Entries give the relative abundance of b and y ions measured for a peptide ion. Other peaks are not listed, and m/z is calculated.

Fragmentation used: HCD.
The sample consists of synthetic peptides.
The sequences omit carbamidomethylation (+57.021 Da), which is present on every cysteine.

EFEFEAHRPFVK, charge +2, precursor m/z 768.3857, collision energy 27
m/z=147.113, relInt=10, id=y1
m/z=246.181, relInt=16, id=y2
m/z=277.118, relInt=39, id=b2
m/z=406.161, relInt=22, id=b3
m/z=490.302, relInt=56, id=y4
m/z=565.809, relInt=48, id=y9²⁺
m/z=630.330, relInt=34, id=y10²⁺
m/z=645.799, relInt=25, id=b10²⁺
m/z=646.404, relInt=42, id=y5
m/z=695.333, relInt=100, id=b11²⁺
m/z=703.864, relInt=33, id=y11²⁺
m/z=753.309, relInt=10, id=b6
m/z=783.462, relInt=47, id=y6
m/z=854.500, relInt=52, id=y7
m/z=890.368, relInt=21, id=b7
m/z=983.542, relInt=47, id=y8
m/z=1046.469, relInt=56, id=b8
m/z=1130.611, relInt=44, id=y9
m/z=1259.653, relInt=28, id=y10
m/z=1389.659, relInt=14, id=b11

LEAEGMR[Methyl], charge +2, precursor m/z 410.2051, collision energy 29
m/z=189.135, relInt=13, id=y1
m/z=243.134, relInt=25, id=b2
m/z=314.171, relInt=2, id=b3
m/z=377.197, relInt=23, id=y3
m/z=506.239, relInt=15, id=y4
m/z=577.276, relInt=100, id=y5
m/z=706.319, relInt=37, id=y6

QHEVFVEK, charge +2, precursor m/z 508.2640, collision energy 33
m/z=147.113, relInt=100, id=y1
m/z=266.125, relInt=14, id=b2
m/z=276.155, relInt=59, id=y2
m/z=375.224, relInt=36, id=y3
m/z=395.167, relInt=14, id=b3
m/z=444.235, relInt=40, id=y7²⁺
m/z=494.236, relInt=8, id=b4
m/z=522.292, relInt=46, id=y4
m/z=621.361, relInt=34, id=y5
m/z=641.304, relInt=15, id=b5
m/z=740.373, relInt=7, id=b6
m/z=750.403, relInt=69, id=y6
m/z=887.462, relInt=9, id=y7

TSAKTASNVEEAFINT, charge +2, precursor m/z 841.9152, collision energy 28
m/z=189.087, relInt=4, id=b2
m/z=260.124, relInt=2, id=b3
m/z=388.219, relInt=11, id=b4
m/z=430.727, relInt=9, id=b9²⁺
m/z=489.267, relInt=10, id=b5
m/z=495.249, relInt=31, id=b10²⁺
m/z=559.770, relInt=100, id=b11²⁺
m/z=565.298, relInt=11, id=y5
m/z=647.336, relInt=11, id=b7
m/z=694.341, relInt=5, id=y6
m/z=747.875, relInt=2, id=y14²⁺
m/z=761.379, relInt=14, id=b8
m/z=823.383, relInt=5, id=y7
m/z=860.447, relInt=35, id=b9
m/z=989.490, relInt=29, id=b10
m/z=1118.532, relInt=71, id=b11

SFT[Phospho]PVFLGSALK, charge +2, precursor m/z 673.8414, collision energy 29
m/z=147.113, relInt=16, id=y1
m/z=235.108, relInt=25, id=b2
m/z=260.197, relInt=14, id=y2
m/z=416.122, relInt=31, id=b3
m/z=418.266, relInt=3, id=y4
m/z=466.284, relInt=15, id=y9²⁺
m/z=475.287, relInt=18, id=y5
m/z=588.372, relInt=16, id=y6
m/z=735.440, relInt=43, id=y7
m/z=834.508, relInt=17, id=y8
m/z=931.561, relInt=100, id=y9
m/z=1112.575, relInt=5, id=y10

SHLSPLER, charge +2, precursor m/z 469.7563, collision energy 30
m/z=175.119, relInt=11, id=y1
m/z=225.098, relInt=97, id=b2
m/z=338.182, relInt=27, id=b3
m/z=425.214, relInt=6, id=b4
m/z=426.240, relInt=23, id=y7²⁺
m/z=514.298, relInt=22, id=y4
m/z=601.330, relInt=68, id=y5
m/z=635.351, relInt=2, id=b6
m/z=714.414, relInt=100, id=y6

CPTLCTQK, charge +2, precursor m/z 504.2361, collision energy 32
m/z=147.113, relInt=36, id=y1
m/z=258.091, relInt=21, id=b2
m/z=275.171, relInt=15, id=y2
m/z=325.171, relInt=3, id=y5²⁺
m/z=359.138, relInt=25, id=b3
m/z=375.694, relInt=1, id=y6²⁺
m/z=376.219, relInt=31, id=y3
m/z=424.221, relInt=100, id=y7²⁺
m/z=472.222, relInt=16, id=b4
m/z=536.250, relInt=83, id=y4
m/z=632.253, relInt=6, id=b5
m/z=649.334, relInt=57, id=y5
m/z=750.381, relInt=96, id=y6
m/z=847.434, relInt=53, id=y7
m/z=861.359, relInt=4, id=b7